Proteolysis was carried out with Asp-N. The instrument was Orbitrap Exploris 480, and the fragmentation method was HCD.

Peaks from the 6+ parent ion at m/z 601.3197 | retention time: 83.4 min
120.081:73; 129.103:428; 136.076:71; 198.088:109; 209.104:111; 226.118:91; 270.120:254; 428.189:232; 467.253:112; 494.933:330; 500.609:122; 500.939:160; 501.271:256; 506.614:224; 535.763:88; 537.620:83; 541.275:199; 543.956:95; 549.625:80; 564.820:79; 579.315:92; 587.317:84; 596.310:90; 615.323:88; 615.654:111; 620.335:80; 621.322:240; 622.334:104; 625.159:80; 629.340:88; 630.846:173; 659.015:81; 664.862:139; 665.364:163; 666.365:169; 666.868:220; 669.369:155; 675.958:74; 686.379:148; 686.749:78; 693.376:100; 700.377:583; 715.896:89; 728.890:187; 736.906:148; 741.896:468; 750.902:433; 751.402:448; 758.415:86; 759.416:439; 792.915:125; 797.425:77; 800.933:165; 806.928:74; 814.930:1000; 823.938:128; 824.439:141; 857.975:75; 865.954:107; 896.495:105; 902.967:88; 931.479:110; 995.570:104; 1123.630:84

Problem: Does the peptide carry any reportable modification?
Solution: No modifications to list.

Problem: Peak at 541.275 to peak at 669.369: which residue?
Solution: The spacing of 128.094 matches lysine (K), whose residue mass is 128.095.

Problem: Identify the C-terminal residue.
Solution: N, asparagine.

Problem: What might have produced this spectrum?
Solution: DKIDGRAPRTFAATQLGGTESVAHQVVQKISAHN
Assignment confidence: 0.99

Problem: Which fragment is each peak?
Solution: y2 (270.120), y4 (428.189), y5 (541.275), y6 (669.369), y7 (797.425), y8 (896.495), y9 (995.570), y10 (1123.630), y11^2+ (630.846), y12^2+ (666.365), y13^2+ (715.896), y14^2+ (759.416), y14^3+ (506.614), y15^2+ (823.938), y15^3+ (549.625), y17^2+ (902.967), y18^2+ (931.479), y18^3+ (621.322), y19^3+ (659.015), b11^2+ (629.340), b12^2+ (664.862), b13^2+ (700.377), b13^3+ (467.253), b14^2+ (750.902), b14^3+ (500.939), b15^2+ (814.930), y11-17^2+ (622.334), y16-17^2+ (865.954), b2-18 (226.118), b11-18^2+ (620.335), b14-18^2+ (741.896), internal AH (209.104), Imm-F (120.081), b14^3+ isotope (501.271), b12^2+ isotope (665.364), y12^2+ isotope (666.868), b14^2+ isotope (751.402), y15^2+ isotope (824.439)

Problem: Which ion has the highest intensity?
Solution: At m/z 814.930 the ion is b15^2+, which denotes the first 15 residues (DKIDGRAPRTFAATQ), charge 2+.

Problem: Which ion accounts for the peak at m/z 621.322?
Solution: mz=621.322; ion=y18^3+; description=the last 18 residues (GGTESVAHQVVQKISAHN), charge 3+

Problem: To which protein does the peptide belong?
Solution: phosphatidate phosphatase (LOC113496963, A0A7E5VVL8), residues 184 to 217.